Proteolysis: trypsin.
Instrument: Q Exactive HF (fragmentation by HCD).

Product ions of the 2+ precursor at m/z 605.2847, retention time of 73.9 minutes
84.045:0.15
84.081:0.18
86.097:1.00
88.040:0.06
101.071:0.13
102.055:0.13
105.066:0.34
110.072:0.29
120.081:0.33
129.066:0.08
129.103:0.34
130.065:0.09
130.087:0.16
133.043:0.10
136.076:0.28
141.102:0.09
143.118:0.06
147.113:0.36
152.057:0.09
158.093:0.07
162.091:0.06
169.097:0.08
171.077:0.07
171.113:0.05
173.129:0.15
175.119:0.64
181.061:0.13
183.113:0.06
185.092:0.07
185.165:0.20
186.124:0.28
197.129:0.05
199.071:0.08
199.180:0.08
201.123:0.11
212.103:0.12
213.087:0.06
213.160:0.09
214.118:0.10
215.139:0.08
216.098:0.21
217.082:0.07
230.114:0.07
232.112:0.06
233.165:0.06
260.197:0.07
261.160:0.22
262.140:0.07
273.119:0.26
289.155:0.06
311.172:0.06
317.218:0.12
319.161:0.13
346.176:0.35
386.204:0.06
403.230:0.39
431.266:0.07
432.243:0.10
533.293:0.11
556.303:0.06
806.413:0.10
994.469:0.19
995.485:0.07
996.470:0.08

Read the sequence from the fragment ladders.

A neutral mass of 1208.555 Da follows from the precursor at m/z 605.2847 with charge 2+.

y series | from C-terminus | start H2O + H+ (19.018):
y1 147.113: +128.095 = K
y2 262.140: +115.027 = D
y3 319.161: +57.021 = G
y4 432.243: +113.082 = L/I
y5 533.293: +101.050 = T
y7 806.413: +273.120 = perhaps C(+57.02) + L/I, or S + W (order unknown)
y9 994.469: +188.056 = perhaps G + M (order unknown)
Subtracting the last y ion from MH+: 215.09 = perhaps N + T, or Q + S (order unknown)

The b ions, taken from the N-terminus, build up from a proton (1.007):
b2 216.098: +215.091 = perhaps N + T, or Q + S (order unknown)
b3 273.119: +57.021 = G

Given the precursor mass, the b ion at 273.119 and the y ion at 806.413 break bonds that are 131.04 apart: M

Sequence with mass gaps: [gap 215.091]GM[gap 273.120]TLGDK. L stands for leucine or isoleucine, which have the same mass.

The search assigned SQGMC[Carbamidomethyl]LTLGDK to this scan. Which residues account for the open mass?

215.091 = SQ (calculated 215.091)
273.120 = C[Carbamidomethyl]L (calculated 273.115)
The whole peptide comes to 1208.553 Da, against 1208.555 measured.

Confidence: 0.99
Assigned peaks: imm. L/I at 86.097, y1 at 147.113, y1-H2O at 129.103, b3 at 273.119, b2 at 216.098, y9 at 994.469, imm. K-NH3 at 84.081, y1-NH3 at 130.087, imm. Q-NH3 at 84.045, imm. Q at 101.071, y3 at 319.161, y5 at 533.293, y7 at 806.413, imm. C(cam) at 133.043, y4 at 432.243, b2-NH3 at 199.071, y2 at 262.140, imm. D at 88.040